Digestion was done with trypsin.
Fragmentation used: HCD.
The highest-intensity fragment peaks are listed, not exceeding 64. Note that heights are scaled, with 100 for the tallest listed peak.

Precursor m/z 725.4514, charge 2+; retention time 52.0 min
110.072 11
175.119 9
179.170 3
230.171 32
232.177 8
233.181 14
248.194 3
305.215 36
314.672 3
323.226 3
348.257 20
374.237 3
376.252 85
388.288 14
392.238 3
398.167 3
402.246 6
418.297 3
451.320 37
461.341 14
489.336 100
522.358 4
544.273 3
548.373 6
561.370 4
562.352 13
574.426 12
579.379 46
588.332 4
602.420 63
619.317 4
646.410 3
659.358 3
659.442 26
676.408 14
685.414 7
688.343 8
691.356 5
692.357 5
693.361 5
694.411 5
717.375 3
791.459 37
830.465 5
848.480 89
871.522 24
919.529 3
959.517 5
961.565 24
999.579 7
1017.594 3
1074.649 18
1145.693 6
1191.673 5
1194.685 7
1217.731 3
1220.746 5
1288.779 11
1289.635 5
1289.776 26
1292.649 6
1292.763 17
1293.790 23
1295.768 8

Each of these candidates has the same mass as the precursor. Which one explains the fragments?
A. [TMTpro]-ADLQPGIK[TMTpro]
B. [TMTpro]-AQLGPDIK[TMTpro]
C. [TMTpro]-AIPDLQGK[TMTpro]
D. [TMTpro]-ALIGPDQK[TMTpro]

D ([TMTpro]-ALIGPDQK[TMTpro]). Series b and y, matched ions: 4 for A, 4 for B, 6 for C and 13 for D.

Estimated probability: 99%
Fragment matches: 451.320 = y1, 579.379 = y2, 694.411 = y3, 791.459 = y4, 848.480 = y5, 961.565 = y6, 1074.649 = y7, 376.252 = b1, 489.336 = b2, 602.420 = b3, 659.442 = b4, 871.522 = b6, 999.579 = b7, 561.370 = y2-18, 562.352 = y2-17, 830.465 = y5-18, 348.257 = a1, 461.341 = a2, 574.426 = a3, 398.167 = int GPDQ, 305.215 = cleaved tag